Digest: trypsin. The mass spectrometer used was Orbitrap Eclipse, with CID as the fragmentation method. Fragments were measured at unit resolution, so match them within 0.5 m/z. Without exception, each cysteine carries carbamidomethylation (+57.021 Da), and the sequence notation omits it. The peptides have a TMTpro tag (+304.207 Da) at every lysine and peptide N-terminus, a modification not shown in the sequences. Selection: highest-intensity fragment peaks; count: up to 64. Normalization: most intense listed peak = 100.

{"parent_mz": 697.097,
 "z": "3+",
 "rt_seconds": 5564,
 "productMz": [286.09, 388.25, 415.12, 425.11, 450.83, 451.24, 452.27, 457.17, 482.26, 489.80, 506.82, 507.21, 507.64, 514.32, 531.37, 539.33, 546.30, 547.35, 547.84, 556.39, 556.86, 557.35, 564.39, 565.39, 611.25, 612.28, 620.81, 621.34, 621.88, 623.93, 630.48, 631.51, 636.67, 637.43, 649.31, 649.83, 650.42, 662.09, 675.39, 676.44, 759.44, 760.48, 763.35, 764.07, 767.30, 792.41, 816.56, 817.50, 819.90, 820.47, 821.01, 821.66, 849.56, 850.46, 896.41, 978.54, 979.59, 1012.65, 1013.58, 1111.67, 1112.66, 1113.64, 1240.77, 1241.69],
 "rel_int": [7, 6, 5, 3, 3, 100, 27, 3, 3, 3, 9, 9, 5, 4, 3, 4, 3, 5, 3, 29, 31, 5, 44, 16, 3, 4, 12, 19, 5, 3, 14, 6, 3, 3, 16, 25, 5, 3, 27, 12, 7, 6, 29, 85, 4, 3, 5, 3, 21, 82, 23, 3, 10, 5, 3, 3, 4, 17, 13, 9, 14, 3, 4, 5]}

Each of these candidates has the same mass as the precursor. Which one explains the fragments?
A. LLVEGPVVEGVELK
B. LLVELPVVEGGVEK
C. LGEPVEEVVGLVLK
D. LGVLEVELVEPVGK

LLVEGPVVEGVELK, listed as A. Tally of matched b and y ions: 16 for A, 4 for B, 2 for C and 3 for D.

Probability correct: 99%
Ions assigned:
- 451.24: y1
- 452.27: y1 isotope
- 489.80: y6^2
- 506.82: b7^2
- 531.37: b2
- 539.33: y7^2
- 556.86: b8^2
- 564.39: y2
- 565.39: y2 isotope
- 621.34: b9^2
- 630.48: b3
- 631.51: b3 isotope
- 649.83: b10^2
- 675.39: y3-18
- 759.44: b4
- 763.35: b12^2
- 816.56: b5
- 817.50: b5 isotope
- 820.47: b13^2
- 849.56: y5
- 850.46: y5 isotope
- 978.54: y6
- 1012.65: b7
- 1013.58: b7 isotope
- 1111.67: b8
- 1240.77: b9